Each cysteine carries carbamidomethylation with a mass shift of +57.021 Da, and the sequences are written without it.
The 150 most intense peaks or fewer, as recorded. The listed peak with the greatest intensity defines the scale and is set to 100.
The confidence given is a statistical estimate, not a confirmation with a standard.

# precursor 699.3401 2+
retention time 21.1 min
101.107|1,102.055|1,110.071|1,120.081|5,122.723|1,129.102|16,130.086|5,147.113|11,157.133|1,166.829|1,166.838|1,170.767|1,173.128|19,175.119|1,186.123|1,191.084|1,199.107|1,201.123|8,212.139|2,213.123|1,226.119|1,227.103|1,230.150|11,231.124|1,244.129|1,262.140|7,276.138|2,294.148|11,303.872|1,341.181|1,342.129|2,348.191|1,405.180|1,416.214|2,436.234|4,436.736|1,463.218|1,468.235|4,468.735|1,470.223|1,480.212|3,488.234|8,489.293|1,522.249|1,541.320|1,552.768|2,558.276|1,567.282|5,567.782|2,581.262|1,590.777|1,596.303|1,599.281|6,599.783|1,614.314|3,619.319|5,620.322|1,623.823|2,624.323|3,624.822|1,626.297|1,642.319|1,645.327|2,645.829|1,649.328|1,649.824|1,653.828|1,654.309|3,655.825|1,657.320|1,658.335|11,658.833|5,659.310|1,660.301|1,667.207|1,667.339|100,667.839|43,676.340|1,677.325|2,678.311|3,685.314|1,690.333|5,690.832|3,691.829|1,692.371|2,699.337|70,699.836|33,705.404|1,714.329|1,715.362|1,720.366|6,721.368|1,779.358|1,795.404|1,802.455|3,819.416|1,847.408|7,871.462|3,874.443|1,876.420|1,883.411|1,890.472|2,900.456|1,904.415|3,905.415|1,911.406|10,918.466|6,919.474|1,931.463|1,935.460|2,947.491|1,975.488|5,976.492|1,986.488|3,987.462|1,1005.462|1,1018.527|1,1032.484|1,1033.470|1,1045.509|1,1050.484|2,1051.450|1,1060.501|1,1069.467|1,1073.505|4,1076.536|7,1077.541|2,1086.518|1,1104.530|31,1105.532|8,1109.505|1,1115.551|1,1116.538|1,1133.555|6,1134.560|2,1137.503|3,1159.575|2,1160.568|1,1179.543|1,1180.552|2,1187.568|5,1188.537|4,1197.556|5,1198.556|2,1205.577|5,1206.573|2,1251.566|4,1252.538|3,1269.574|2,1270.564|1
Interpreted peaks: y(1) +K = 147.113, y(2) +M[Oxidation] = 294.148, y(4) +GE = 480.212, y(5) +T = 581.262, y(6) +P = 678.311, y(7) +T = 779.358, y(8) +R = 935.460, y(8)(2+) = 468.235, y(9) +D = 1050.484, y(10) +F = 1197.556, y(10)(2+) = 599.281, y(11)(2+) +L = 655.825, b(2) +SL = 201.123, b(3) +F = 348.191, b(4) +D = 463.218, b(5) +R = 619.319, b(6) +T = 720.366, b(8) +PT = 918.466, b(9) +G = 975.488, b(10) +E = 1104.530, b(10)(2+) = 552.768, b(11) +M[Oxidation] = 1251.566, y(1)-H2O = 129.102, y(1)-NH3 = 130.086, y(2)-CH4SO = 230.150, y(2)-H2O = 276.138, y(3)-H2O = 405.180, y(4)-CH4SO = 416.214, y(6)-CH4SO = 614.314, y(6)-H2O = 660.301, y(7)-CH4SO = 715.362, y(8)-CH4SO = 871.462, y(8)-CH4SO(2+) = 436.234, y(9)-CH4SO = 986.488, y(9)-H2O = 1032.484, y(9)-NH3 = 1033.470, y(10)-CH4SO = 1133.555, y(10)-H2O = 1179.543, y(10)-CH4SO(2+) = 567.282, y(11)-CH4SO(2+) = 623.823, b(8)-H2O = 900.456, b(10)-H2O = 1086.518, b(11)-CH4SO = 1187.568, a(2) = 173.128, a(6) = 692.371, a(8) = 890.472, a(9) = 947.491, a(10) = 1076.536, prec-CH4SO(2+) = 667.339, prec-H2O(2+) = 690.333, prec(2+) = 699.337, imm(K) = 101.107, imm(E) = 102.055, imm(F) = 120.081, y(8)-CH4SO(2+) iso1 = 436.736, y(8)(2+) iso1 = 468.735, y(10)-CH4SO(2+) iso1 = 567.782, y(10)(2+) iso1 = 599.783, b(5) iso1 = 620.322, prec-CH4SO(2+) iso1 = 667.839, prec-H2O(2+) iso1 = 690.832, prec(2+) iso1 = 699.836, b(6) iso1 = 721.368, b(8) iso1 = 919.474, b(9) iso1 = 976.492, a(10) iso1 = 1077.541, b(10) iso1 = 1105.532, y(10)-CH4SO iso1 = 1134.560, y(10) iso1 = 1198.556
Match: SLFDRTPTGEM[Oxidation]K
Probability correct: 0.99
Molecular formula: C59H96N16O21S
Precursor mass error: -0.0 ppm
Intensity explained: 77%
Bond coverage: 11 of 11
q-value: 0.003
Species: Homo sapiens
Precursor neutral mass: 1396.666 Da
Termini: one end was not made by the enzyme
Residues whose order the peaks leave open: none

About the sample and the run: The specimen is from Homo sapiens. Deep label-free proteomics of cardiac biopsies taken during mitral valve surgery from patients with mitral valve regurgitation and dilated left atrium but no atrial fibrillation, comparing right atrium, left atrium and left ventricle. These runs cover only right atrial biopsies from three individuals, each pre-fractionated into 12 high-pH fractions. The sample: material: right atrium biopsy; clinical group: mitral valve regurgitation; fraction: 7. Protease: trypsin. Tandem mass spectra were obtained on Q Exactive by means of HCD fragmentation.